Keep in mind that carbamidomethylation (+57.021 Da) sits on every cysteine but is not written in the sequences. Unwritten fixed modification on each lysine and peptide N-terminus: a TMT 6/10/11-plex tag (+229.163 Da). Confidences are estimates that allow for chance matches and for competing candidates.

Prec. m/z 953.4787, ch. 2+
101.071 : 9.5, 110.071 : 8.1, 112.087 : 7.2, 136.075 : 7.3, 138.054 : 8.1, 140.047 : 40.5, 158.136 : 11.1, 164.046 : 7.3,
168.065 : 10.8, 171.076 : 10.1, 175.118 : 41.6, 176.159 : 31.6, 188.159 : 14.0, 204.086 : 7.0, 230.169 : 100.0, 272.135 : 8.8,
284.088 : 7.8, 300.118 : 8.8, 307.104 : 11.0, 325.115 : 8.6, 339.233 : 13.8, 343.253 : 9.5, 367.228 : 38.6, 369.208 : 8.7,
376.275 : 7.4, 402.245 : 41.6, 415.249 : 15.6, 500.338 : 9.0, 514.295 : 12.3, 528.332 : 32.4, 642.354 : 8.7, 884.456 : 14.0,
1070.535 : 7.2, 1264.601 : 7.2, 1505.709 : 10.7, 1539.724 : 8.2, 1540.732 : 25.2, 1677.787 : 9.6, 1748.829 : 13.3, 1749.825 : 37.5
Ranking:
- HFQGGQWYGVDINR, probability 99%
Modifications: only the fixed ones
Elemental formula: C84[13C]4H125N24[15N]O23
Theoretical neutral mass: 1904.9485 Da
Mass error: -2.9 ppm
Backbone bonds with an ion: 7 of 13
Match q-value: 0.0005
Protein's organism: Nematostella vectensis
Observed mass: 1904.943 Da
Order taken from the database: G4-Q6, Y8-D11, I12-N13
What each peak is: y1 at 175.118 | y3 at 402.245 | y11 at 1264.601 | y13 at 1539.724 | b1 at 367.228 | b2 at 514.295 | b3 at 642.354 | b6 at 884.456 | b7 at 1070.535 | y2-NH3 at 272.135 | a1 at 339.233 | immonium Q at 101.071 | immonium H at 110.071 | immonium R-NH3 at 112.087 | immonium Y at 136.075 | cleaved tag at 230.169

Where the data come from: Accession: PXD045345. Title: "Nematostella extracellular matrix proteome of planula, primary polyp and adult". Taxon: Nematostella vectensis. Experimental condition: material: decellularized mesoglea (extracellular matrix). Peptides were generated by digestion with trypsin. The measurements were made on Q Exactive.